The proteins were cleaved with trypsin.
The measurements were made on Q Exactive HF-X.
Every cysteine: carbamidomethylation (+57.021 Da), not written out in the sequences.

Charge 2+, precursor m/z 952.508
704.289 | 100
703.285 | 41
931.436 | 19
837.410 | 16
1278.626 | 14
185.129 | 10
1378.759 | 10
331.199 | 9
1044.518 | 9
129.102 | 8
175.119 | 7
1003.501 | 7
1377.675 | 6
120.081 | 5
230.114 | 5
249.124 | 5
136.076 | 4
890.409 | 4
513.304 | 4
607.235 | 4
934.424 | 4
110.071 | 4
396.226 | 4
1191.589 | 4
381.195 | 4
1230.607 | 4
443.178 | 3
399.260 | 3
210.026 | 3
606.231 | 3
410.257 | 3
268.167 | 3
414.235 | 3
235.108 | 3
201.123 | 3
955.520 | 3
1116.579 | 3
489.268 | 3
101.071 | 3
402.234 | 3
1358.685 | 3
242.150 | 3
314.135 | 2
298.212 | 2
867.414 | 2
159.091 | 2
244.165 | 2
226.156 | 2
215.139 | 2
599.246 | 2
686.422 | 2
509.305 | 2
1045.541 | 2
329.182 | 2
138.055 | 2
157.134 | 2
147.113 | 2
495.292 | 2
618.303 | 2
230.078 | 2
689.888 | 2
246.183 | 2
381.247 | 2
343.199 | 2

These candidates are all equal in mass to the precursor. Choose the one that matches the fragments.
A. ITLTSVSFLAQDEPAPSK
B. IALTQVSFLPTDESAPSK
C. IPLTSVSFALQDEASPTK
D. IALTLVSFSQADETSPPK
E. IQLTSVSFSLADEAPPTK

B; IALTQVSFLPTDESAPSK. The matched b and y ions number 4 for A, 13 for B, 1 for C, 5 for D and 3 for E.

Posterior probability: 0.95
Fragment ions: y9 (931.44), y12 (1278.63), b2 (185.13), y3 (331.20), y10 (1044.52), y1-18 (129.10), y13 (1377.68), Imm-F (120.08), y11 (1191.59), internal-PTDE (443.18), b4 (399.26), internal-ALTQ (414.24), y5 (489.27), Imm-Q (101.07), y4 (402.23), internal-PTD (314.14), b3 (298.21), b5-18 (509.31), internal-TQV (329.18), a2 (157.13), y1 (147.11), y6 (618.30), b4-18 (381.25), internal-LTQ (343.20)